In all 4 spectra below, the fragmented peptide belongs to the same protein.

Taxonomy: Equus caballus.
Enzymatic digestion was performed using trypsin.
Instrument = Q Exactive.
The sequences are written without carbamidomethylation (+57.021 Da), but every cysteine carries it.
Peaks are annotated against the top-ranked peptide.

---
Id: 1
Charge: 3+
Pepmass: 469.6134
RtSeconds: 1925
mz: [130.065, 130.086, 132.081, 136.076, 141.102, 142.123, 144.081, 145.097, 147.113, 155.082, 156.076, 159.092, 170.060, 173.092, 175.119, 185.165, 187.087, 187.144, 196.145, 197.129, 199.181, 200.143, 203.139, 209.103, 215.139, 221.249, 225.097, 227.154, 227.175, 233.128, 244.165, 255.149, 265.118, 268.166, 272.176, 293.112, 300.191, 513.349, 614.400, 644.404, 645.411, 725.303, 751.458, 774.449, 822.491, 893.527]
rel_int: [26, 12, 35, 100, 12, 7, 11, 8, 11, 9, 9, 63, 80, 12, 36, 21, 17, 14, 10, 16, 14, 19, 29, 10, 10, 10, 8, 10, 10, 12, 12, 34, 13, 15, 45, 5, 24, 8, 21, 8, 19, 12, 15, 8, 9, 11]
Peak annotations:
* 147.113 = y1
* 244.165 = y2
* 513.349 = y4
* 614.400 = y5
* 751.458 = y6
* 822.491 = y7
* 893.527 = y8
* 130.086 = y1-NH3
* 272.176 = a2
* 159.092 = Imm-W
Assignment: WILTAAHTLRPK
Conf.: confident
Runners-up: none found

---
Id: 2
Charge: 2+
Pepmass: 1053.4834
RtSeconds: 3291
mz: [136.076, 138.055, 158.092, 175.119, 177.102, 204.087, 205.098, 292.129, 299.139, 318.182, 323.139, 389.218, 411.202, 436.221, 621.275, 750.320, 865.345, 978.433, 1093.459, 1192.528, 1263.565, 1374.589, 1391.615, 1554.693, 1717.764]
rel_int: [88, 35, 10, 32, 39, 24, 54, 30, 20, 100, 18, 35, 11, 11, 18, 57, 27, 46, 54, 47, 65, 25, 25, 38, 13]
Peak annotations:
* 175.119 = y1
* 621.275 = y5
* 750.320 = y6
* 865.345 = y7
* 978.433 = y8
* 1093.459 = y9
* 1192.528 = y10
* 1263.565 = y11
* 1391.615 = y12
* 1554.693 = y13
* 1717.764 = y14
* 205.098 = b2
* 318.182 = b3
* 389.218 = b4
* 158.092 = y1-NH3
* 1374.589 = y12-NH3
* 177.102 = a2
* 292.129 = internal YQ
* 136.076 = Imm-Y
Assignment: GFLAYYQAVDLDECASQR
Conf.: confident
Runners-up: none found

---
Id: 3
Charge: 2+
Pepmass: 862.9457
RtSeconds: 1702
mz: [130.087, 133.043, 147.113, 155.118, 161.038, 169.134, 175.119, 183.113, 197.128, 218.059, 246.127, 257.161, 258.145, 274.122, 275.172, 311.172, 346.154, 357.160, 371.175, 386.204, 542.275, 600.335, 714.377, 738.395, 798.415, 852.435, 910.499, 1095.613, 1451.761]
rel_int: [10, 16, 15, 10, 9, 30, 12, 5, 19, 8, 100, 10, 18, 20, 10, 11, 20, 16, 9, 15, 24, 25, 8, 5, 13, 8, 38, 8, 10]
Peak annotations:
* 147.113 = y1
* 275.172 = y2
* 600.335 = y5
* 714.377 = y6
* 910.499 = y8
* 1095.613 = y10
* 1451.761 = y13
* 274.122 = b2
* 371.175 = b3
* 130.087 = y1-NH3
* 257.161 = y2-H2O
* 258.145 = y2-NH3
* 386.204 = y3-H2O
* 133.043 = a1
* 246.127 = a2
* 169.134 = internal PV-CO
* 197.128 = internal PV
* 218.059 = internal CG
* 311.172 = internal PVN
* 346.154 = internal CGK
* 357.160 = internal PVC
* 542.275 = internal PVCGK
Assignment: CLPVCGKPVNPVEQK
Conf.: confident
Runners-up: none found

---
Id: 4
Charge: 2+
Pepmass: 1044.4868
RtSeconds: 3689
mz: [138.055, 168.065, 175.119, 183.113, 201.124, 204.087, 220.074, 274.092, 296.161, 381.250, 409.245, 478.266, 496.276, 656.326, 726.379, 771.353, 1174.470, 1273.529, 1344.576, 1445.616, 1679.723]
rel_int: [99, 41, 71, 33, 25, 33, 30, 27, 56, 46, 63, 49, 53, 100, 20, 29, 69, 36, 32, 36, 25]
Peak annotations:
* 175.119 = y1
* 656.326 = y5
* 771.353 = y6
* 1174.470 = y9
* 1273.529 = y10
* 1344.576 = y11
* 1445.616 = y12
* 1679.723 = y14
* 296.161 = b3
* 409.245 = b4
* 496.276 = b5
* 478.266 = b5-H2O
* 726.379 = b7-H2O
* 381.250 = a4
* 183.113 = internal LS-H2O
* 201.124 = internal LS
Assignment: (pyro)-QALLSFTAVCQDDGTWHR
Conf.: confident
Runners-up: none found

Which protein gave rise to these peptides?
Complement C1r subcomponent (C1R, F6Z5L1).

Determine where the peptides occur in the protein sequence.
GFLAYYQAVDLDECASQR (134-151), QALLSFTAVCQDDGTWHR (350-367), CLPVCGKPVNPVEQK (448-462), WILTAAHTLRPK (497-508).

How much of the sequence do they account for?
Sequence coverage is 9% (63 of 706 residues).